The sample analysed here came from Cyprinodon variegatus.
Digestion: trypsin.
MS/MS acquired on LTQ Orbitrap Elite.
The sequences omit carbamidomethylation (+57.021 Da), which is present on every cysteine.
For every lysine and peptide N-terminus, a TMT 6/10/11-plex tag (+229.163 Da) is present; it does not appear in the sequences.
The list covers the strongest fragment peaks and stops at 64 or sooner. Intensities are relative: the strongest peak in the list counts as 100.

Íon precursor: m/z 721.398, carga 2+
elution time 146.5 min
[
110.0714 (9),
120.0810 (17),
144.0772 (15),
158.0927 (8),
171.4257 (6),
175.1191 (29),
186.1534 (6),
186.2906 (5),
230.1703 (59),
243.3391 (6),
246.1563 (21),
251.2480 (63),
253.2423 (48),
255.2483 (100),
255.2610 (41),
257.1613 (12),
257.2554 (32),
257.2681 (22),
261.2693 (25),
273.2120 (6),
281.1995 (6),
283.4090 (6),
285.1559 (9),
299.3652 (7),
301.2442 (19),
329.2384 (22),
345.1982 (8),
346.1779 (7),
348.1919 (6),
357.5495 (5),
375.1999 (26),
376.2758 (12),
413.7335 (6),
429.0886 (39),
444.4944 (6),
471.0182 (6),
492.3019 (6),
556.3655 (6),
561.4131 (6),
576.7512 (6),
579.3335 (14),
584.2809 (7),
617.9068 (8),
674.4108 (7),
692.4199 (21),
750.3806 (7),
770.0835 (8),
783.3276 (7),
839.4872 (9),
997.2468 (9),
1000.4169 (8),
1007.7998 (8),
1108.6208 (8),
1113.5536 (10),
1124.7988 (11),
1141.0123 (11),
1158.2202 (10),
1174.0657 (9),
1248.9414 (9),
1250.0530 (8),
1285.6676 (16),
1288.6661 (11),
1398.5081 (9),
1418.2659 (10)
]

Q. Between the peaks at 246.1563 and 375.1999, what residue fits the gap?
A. It works out to 129.0436, which fits glutamate (E) (residue mass 129.0426).

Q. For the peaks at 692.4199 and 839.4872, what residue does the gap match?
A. Between the peaks lies a gap of 147.0673, matching phenylalanine (F), for which the residue mass is 147.0684.

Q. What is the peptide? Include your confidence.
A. VYSLFLDEAR
How sure: 99%

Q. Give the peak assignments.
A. F immonium = 120.0810 | y1-NH3 = 158.0927 | y1 = 175.1191 | cleaved tag = 230.1703 | y2 = 246.1563 | a1 = 301.2442 | b1 = 329.2384 | internal SLF = 348.1919 | y3 = 375.1999 | b2 = 492.3019 | b3 = 579.3335 | b4-H2O = 674.4108 | b4 = 692.4199 | y6 = 750.3806 | b5 = 839.4872 | y9 = 1113.5536

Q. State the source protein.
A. RuvB-like helicase (A0A3Q2D7M0), residues 461 to 470 (shared; other genes: 1).

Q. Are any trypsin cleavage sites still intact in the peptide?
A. No site was missed.

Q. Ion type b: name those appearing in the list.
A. b1, b2, b3, b4 and b5.